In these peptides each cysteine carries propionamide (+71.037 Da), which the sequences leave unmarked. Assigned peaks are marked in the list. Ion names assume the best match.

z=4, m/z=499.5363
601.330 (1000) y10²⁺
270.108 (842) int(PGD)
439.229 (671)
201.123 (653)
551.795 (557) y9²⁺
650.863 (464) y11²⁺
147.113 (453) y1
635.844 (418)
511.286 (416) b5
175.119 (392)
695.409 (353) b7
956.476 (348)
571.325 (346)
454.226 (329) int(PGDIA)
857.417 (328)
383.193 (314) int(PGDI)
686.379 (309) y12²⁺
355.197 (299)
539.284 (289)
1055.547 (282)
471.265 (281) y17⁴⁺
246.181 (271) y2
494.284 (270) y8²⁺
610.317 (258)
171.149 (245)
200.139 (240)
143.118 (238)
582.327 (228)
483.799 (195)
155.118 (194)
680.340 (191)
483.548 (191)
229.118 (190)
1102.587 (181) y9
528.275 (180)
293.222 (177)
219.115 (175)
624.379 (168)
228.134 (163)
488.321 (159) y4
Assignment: IKPGDIAVVDIDRDNKVK [secure, 99%]
Modified residues: none
Calculated monoisotopic mass: 1994.1160 Da
Share of listed intensity explained: 47%

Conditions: Cleavage enzyme: trypsin. Fragmentation technique: HCD.